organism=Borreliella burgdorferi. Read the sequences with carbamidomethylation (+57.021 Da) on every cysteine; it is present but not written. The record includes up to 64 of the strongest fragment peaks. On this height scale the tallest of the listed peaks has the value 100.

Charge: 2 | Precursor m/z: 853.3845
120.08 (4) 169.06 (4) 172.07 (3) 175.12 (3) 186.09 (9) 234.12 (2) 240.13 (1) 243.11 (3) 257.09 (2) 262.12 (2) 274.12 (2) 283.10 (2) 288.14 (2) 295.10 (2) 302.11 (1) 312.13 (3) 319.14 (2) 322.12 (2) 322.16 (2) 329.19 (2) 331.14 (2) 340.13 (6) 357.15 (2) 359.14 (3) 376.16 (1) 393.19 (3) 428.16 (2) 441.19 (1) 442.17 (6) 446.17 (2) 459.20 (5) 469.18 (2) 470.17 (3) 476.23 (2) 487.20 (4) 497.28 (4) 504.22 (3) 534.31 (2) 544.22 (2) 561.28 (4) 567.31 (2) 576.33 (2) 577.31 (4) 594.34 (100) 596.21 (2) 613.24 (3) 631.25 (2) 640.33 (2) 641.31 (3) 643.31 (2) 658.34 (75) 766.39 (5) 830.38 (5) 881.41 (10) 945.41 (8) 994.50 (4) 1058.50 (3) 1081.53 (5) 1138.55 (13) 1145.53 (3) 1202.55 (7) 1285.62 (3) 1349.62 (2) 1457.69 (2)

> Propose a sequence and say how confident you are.
1. GQGNFGSIDGDPPAAM[Oxidation]R (confidence 0.99)

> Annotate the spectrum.
mz,ion
175.12,y1
322.16,y2
393.19,y3
561.28,y5
658.34,y6
830.38,y8
945.41,y9
1058.50,y10
1202.55,y12
1349.62,y13
186.09,b2
243.11,b3
357.15,b4
504.22,b5
329.19,y3-CH4SO
376.16,y3-NH3
497.28,y5-CH4SO
594.34,y6-CH4SO
641.31,y6-NH3
766.39,y8-CH4SO
881.41,y9-CH4SO
994.50,y10-CH4SO
1081.53,y11-CH4SO
1138.55,y12-CH4SO
1285.62,y13-CH4SO
169.06,b2-NH3
340.13,b4-NH3
487.20,b5-NH3
544.22,b6-NH3
631.25,b7-NH3
476.23,a5
172.07,GN internal
234.12,NF-CO internal
240.13,PAA internal
262.12,NF internal
319.14,GNF internal
120.08,imm(F)